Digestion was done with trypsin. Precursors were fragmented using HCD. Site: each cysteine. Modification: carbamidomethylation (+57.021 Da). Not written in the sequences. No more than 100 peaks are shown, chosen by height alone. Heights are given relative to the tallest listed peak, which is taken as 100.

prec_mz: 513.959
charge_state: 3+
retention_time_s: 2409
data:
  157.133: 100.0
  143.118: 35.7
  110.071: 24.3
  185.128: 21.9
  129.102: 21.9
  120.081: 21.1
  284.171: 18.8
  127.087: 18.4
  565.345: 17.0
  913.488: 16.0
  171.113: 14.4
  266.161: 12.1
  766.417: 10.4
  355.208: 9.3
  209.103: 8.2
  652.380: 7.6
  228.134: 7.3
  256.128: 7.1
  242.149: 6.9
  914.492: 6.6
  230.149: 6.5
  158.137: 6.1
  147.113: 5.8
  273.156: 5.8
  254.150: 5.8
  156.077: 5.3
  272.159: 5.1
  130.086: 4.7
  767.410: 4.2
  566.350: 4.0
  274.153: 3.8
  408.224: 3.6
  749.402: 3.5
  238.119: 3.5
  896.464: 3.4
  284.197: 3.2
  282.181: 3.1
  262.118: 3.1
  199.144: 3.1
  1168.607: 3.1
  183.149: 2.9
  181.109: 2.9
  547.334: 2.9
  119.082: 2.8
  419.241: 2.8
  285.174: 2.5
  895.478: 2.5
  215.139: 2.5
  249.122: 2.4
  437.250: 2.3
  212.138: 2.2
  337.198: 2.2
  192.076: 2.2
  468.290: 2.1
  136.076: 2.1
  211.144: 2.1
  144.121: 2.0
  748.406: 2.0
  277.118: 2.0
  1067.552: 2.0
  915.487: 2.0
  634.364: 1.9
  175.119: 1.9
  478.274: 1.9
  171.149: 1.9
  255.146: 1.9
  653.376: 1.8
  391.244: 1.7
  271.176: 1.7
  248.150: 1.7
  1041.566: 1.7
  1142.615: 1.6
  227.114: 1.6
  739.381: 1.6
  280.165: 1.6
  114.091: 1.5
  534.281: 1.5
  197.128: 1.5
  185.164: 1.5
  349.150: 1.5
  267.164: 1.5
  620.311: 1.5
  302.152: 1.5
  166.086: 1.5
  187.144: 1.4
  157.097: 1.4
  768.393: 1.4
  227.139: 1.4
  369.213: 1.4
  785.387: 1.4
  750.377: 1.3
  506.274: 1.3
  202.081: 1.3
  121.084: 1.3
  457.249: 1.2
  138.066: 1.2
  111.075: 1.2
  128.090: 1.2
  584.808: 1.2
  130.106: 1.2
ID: AIGITK(+43.01)FNSPLAHK (confidence 90%)
Calculated mass: 1538.8569 Da
Residues the ladder does not order: A1-I2, I4-K6
Interpreted peaks:
  157.133 a2
  143.118 int(IG-CO)
  110.071 immonium H
  185.128 b2
  129.102 y1-H2O
  120.081 immonium F
  284.171 y2
  565.345 y5
  913.488 y8
  171.113 int(IG)
  266.161 y2-H2O
  766.417 y7
  355.208 y3
  209.103 int(AH)
  652.380 y6
  242.149 b3
  914.492 y8 13C
  158.137 a2 13C
  147.113 y1
  273.156 int(TK(+43.01))
  254.150 int(GIT-H2O)
  272.159 int(GIT)
  130.086 y1-NH3
  566.350 y5 13C
  749.402 y7-NH3
  896.464 y8-NH3
  284.197 int(IGI)
  282.181 int(PLA)
  262.118 int(FN)
  1168.607 y10-NH3
  183.149 int(PL-CO)
  181.109 int(AH-CO)
  419.241 int(PLAH)
  285.174 y2 13C
  895.478 y8-H2O
  215.139 int(IT)
  337.198 y3-H2O
  468.290 y4
  211.144 int(PL)
  144.121 int(IG-CO) 13C
  748.406 y7-H2O
  1067.552 y9-NH3
  915.487 y8 13C2
  634.364 y6-H2O
  255.146 int(TK(+43.01)-H2O)
  534.281 y9-NH3++
  197.128 int(IT-H2O)
  349.150 int(FNS)
  267.164 y2-H2O 13C
  187.144 int(IT-CO)
  369.213 int(SPLA)
  202.081 int(NS)
  121.084 immonium F 13C
  457.249 y8++
  111.075 immonium H 13C
  584.808 y10-NH3++
  130.106 y1-H2O 13C